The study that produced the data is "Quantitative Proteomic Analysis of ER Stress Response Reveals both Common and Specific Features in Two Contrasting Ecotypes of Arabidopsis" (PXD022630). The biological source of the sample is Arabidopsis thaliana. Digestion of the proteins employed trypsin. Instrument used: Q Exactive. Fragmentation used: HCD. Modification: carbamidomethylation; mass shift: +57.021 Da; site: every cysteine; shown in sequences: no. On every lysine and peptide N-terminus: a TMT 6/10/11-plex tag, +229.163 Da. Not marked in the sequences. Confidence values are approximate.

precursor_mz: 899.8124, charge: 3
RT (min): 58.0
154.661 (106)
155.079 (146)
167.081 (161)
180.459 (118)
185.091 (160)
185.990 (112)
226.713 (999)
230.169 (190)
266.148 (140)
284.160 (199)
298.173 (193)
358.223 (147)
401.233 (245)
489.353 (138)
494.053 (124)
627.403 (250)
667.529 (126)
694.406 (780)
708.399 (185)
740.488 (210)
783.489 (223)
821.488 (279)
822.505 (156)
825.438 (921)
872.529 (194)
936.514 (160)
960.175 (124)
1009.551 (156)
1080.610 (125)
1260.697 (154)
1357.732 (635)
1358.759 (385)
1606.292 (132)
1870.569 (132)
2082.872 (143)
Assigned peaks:
825.44: b6
694.41: b5
1357.73: y13
821.49: y7
401.23: b2
284.16: int(PSV)
230.17: whole tag
708.40: y6
167.08: int(PS-H2O)
936.51: y8
185.09: int(PS)
822.51: y7 isotope
1009.55: b8
1260.70: y12
155.08: int(PG)
266.15: int(PSV-H2O)
First choice: GNPPVMPSVMTPGGPLDLSSVLFR (90%)
Modifications: only the fixed ones | Mass error: -2.9 ppm | Bond coverage: 9 of 23 | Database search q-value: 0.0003